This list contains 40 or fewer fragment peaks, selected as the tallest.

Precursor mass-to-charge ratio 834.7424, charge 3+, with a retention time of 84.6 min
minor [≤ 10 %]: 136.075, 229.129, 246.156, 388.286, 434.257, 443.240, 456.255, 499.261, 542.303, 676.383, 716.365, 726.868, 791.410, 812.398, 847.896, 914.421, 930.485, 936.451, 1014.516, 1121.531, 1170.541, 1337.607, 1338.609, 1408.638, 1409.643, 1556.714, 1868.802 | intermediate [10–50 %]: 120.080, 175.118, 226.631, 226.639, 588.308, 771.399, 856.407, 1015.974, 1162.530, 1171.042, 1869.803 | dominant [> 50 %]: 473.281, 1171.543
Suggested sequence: [TMTpro]-ELEDRFASEANGYQDNIAR
Assignment confidence: confident
Modifications: a TMTpro tag on the N-terminus; Error: -2.1 ppm; Backbone bonds with an ion: 14 of 18; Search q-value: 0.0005; Source protein: Desmin (Des, P31001); Precursor neutral mass: 2501.205 Da; Stretches of unproven order: L2-E3, R5-F6, S8-E9, N16-I17
Fragment annotation: {"y4": 473.28, "y1": 175.12, "y5": 588.31, "y15^2+": 856.41, "immonium F": 120.08, "y10": 1121.53, "b10^2+": 726.87, "immonium Y": 136.08, "y8": 936.45, "b12^2+": 812.40, "y2-NH3": 229.13, "y4-NH3": 456.26, "b1": 434.26, "b4": 791.41, "b5-NH3": 930.49, "y12 13C": 1338.61, "y15-NH3^2+": 847.90, "y6": 716.37, "b3": 676.38, "y2": 246.16, "y13 13C": 1409.64, "y13": 1408.64, "y12": 1337.61}

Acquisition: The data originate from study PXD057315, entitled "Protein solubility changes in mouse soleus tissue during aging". The material is from Mus musculus. Tissue fractions run on short gels, in-gel trypsin digestion, 18-plex TMT labelling, basic pH reverse phase fractionation, nano C18 LC-MS/MS (90 min gradient) on Orbitrap Exploris 480, data-dependent HCD. Experimental condition: run type: fraction series; material: soleus muscle; fraction: 30. The sample was digested using trypsin. Acquisition details: instrument Orbitrap Exploris 480, fragmentation HCD.